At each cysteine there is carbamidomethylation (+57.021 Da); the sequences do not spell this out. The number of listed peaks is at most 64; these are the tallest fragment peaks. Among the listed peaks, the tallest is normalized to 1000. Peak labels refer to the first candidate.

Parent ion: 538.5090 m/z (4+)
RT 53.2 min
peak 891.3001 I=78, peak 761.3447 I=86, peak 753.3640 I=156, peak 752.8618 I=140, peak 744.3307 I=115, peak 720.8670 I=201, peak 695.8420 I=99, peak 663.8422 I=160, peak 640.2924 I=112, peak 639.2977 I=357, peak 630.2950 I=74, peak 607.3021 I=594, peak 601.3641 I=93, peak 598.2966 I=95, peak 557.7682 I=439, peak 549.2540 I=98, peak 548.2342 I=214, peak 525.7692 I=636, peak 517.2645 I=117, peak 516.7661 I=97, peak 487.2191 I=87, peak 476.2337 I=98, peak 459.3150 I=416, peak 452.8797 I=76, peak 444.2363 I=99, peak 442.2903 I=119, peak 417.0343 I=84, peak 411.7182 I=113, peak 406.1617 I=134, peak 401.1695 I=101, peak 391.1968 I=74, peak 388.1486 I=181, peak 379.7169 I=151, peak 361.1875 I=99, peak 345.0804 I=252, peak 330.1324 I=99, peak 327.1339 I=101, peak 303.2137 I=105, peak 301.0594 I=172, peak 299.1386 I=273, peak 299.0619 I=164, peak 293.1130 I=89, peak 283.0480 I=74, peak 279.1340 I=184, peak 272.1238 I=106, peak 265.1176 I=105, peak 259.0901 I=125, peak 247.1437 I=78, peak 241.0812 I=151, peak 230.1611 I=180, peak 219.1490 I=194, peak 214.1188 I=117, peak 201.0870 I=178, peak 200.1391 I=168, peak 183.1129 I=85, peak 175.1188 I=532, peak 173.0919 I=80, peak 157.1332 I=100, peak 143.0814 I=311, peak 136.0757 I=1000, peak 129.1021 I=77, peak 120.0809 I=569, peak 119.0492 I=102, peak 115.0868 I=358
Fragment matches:
mz,ion
175.1188,y1
459.3150,y3
230.1611,y3^2
411.7182,y6^2
476.2337,y7^2
557.7682,y8^2
639.2977,y9^2
695.8420,y10^2
752.8618,y11^2
143.0814,b2
272.1238,b3
401.1695,b4
548.2342,b5
761.3447,b7
442.2903,y3-17
379.7169,y6-64^2
444.2363,y7-64^2
525.7692,y8-64^2
549.2540,y8-17^2
607.3021,y9-64^2
630.2950,y9-18^2
663.8422,y10-64^2
720.8670,y11-64^2
115.0868,a2
173.0919,internal AE-28
201.0870,internal AE
214.1188,internal VN
219.1490,internal FV-28
241.0812,internal EE-18
247.1437,internal FV
259.0901,internal EE
265.1176,internal YE-28
293.1130,internal YE
299.1386,internal YY-28
327.1339,internal YY
361.1875,internal FVN
388.1486,internal EEF-18
391.1968,internal NIY
406.1617,internal EEF
120.0809,imm F
136.0757,imm Y
753.3640,y11^2 iso1
Candidate: AAEEFVNIYYETM[+15.9949]DKRR [0.99]
PTMs: oxidation on M13 | Elemental formula: C94H143N25O31S | Monoisotopic mass: 2150.0103 Da | Intensity explained: 79% | Organism: Homo sapiens | Measured neutral mass: 2150.007 Da | Order not fixed by the main ion series: T12-D14, K15-R16

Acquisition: Organism of origin: Homo sapiens. Digest: trypsin. Spectra were acquired by HCD fragmentation.